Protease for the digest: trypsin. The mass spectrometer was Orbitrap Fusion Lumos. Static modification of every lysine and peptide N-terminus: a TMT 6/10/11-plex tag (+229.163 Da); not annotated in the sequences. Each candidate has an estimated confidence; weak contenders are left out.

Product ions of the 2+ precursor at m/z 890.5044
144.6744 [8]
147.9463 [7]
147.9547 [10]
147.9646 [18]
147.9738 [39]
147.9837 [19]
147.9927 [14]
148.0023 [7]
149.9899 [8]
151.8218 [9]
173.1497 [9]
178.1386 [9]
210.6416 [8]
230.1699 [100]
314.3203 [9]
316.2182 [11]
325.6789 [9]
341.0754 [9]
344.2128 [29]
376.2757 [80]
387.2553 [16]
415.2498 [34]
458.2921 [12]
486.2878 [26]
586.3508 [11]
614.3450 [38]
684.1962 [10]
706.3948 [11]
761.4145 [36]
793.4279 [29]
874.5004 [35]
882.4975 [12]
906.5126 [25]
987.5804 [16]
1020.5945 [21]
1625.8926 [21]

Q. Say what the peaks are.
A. intact tag 230.1699, y1 376.2757, b4 614.3450, b5 761.4145, b6 874.5004, b2 415.2498, y5 793.4279, b1 344.2128, b3 486.2878, y6 906.5126, b7 987.5804, a2 387.2553, a3 458.2921, a4 586.3508, a1 316.2182, y4 706.3948

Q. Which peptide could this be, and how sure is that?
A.
1) NAAQFLLSTNDK [99%]

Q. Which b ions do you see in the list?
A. b1, b2, b3, b4, b5, b6 and b7.

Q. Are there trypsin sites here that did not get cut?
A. It has none.

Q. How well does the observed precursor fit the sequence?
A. Referenced to the computed m/z of 890.5039, the error is +0.6 ppm.